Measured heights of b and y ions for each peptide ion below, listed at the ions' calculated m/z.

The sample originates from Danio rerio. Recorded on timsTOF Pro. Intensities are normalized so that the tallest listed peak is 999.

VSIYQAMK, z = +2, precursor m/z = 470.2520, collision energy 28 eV
640.312 = 999 y5
753.396 = 999 y6
840.428 = 989 y7
349.190 = 959 y3
477.249 = 719 y4
278.153 = 440 y2
662.351 = 390 b6

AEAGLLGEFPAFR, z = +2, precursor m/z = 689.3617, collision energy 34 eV
823.410 = 999 y7
936.494 = 634 y8
637.346 = 319 y5
490.277 = 238 y4
442.230 = 220 b5
329.146 = 211 b4
766.388 = 167 y6
555.314 = 147 b6
1177.636 = 82 y11
1106.599 = 77 y10
272.124 = 55 b3
201.087 = 52 b2
1049.578 = 47 y9
741.378 = 46 b8
393.224 = 43 y3
612.335 = 38 b7
888.446 = 21 b9
322.187 = 5 y2
985.499 = 5 b10
1306.679 = 5 y12

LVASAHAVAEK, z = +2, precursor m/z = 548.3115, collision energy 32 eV
883.463 = 999 y9
347.193 = 913 y3
517.298 = 811 y5
654.357 = 746 y6
446.261 = 612 y4
725.394 = 494 y7
812.426 = 473 y8
276.155 = 430 y2
650.362 = 376 b7
749.430 = 328 b8
442.266 = 317 b5
982.532 = 236 y10
371.229 = 226 b4
284.197 = 210 b3
213.160 = 199 b2
949.510 = 129 b10
820.468 = 59 b9
579.325 = 54 b6

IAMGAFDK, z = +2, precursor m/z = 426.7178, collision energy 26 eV
537.267 = 999 y5
409.208 = 787 y3
739.344 = 787 y7
668.307 = 699 y6
262.140 = 264 y2
480.245 = 259 y4
373.190 = 47 b4

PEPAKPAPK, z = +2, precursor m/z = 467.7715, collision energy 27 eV
708.440 = 999 y7
412.255 = 420 y4
611.388 = 216 y6
244.166 = 173 y2
540.350 = 152 y5
315.203 = 101 y3
395.193 = 90 b4
837.483 = 86 y8
523.287 = 73 b5
227.103 = 68 b2
691.377 = 63 b7
620.340 = 13 b6

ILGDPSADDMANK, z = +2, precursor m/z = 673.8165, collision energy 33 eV
399.224 = 999 b4
948.409 = 783 y9
1120.458 = 512 y11
261.156 = 350 y2
227.175 = 304 b2
851.356 = 246 y8
463.233 = 238 y4
332.193 = 222 y3
578.260 = 194 y5
693.287 = 186 y6
284.197 = 178 b3
764.324 = 131 y7
1063.436 = 131 y10
884.400 = 112 b9
496.277 = 107 b5
654.346 = 71 b7
1015.440 = 68 b10
769.373 = 66 b8
583.309 = 33 b6
1086.477 = 33 b11
1233.542 = 30 y12

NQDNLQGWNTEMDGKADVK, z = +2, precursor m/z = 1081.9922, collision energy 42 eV
432.245 = 999 y4
246.181 = 505 y2
361.208 = 494 y3
713.321 = 406 b6
585.263 = 395 b5
732.389 = 373 y7
358.136 = 329 b3
1070.465 = 307 b9
863.429 = 263 y8
472.179 = 241 b4
770.343 = 209 b7
617.362 = 198 y6
956.422 = 110 b8
1431.596 = 99 b12

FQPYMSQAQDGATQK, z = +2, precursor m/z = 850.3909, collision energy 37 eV
619.305 = 999 y6
946.459 = 834 y9
276.134 = 684 b2
504.278 = 606 y5
1424.647 = 496 y13
536.250 = 448 b4
667.291 = 433 b5
818.400 = 425 y8
1164.531 = 409 y11
376.219 = 385 y3
747.363 = 385 y7
447.256 = 346 y4
275.171 = 330 y2
1327.595 = 322 y12
1033.491 = 197 y10
373.187 = 173 b3
754.323 = 165 b6
882.381 = 94 b7
1196.504 = 87 b10
953.419 = 71 b8

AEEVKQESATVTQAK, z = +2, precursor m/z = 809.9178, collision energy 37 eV
330.130 = 999 b3
557.293 = 780 b5
447.256 = 677 y4
685.352 = 520 b6
346.208 = 489 y3
647.372 = 479 y6
805.441 = 437 y8
1062.543 = 416 y10
429.198 = 395 b4
546.325 = 375 y5
718.409 = 302 y7
901.426 = 250 b8
972.463 = 239 b9
1418.749 = 239 y13
1190.638 = 229 y11
934.484 = 208 y9
1172.579 = 198 b11
1273.627 = 125 b12
218.150 = 94 y2
814.394 = 94 b7

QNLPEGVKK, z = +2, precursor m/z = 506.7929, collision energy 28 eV
657.393 = 999 y6
431.298 = 260 y4
243.109 = 174 b2
770.477 = 171 y7
884.520 = 133 y8
738.378 = 130 b7
356.193 = 114 b3
582.288 = 92 b5
639.310 = 76 b6
275.208 = 67 y2
560.340 = 48 y5
374.276 = 44 y3

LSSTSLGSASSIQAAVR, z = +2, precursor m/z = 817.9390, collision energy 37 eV
1046.559 = 999 y11
831.468 = 844 y8
476.235 = 718 b5
544.320 = 590 y5
1246.675 = 590 y13
416.262 = 581 y4
389.203 = 509 b4
589.319 = 418 b6
733.373 = 418 b8
744.436 = 409 y7
902.505 = 390 y9
804.410 = 381 b9
646.341 = 363 b7
657.404 = 309 y6
1347.723 = 209 y14
989.537 = 200 y10
345.224 = 191 y3
1219.616 = 191 b13
891.442 = 118 b10
1159.643 = 109 y12
1434.755 = 91 y15

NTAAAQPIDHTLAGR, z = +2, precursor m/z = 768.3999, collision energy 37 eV
303.178 = 999 y3
429.209 = 989 b5
769.395 = 930 y7
517.309 = 833 y5
358.172 = 685 b4
979.532 = 646 y9
216.098 = 607 b2
654.368 = 558 y6
557.268 = 529 b6
416.262 = 441 y4
1178.628 = 382 y11
1107.591 = 333 y10
767.405 = 313 b8
1249.665 = 313 y12
654.321 = 264 b7
232.140 = 235 y2
1320.702 = 225 y13
882.479 = 215 y8
287.135 = 118 b3
1019.490 = 98 b10
1233.622 = 98 b12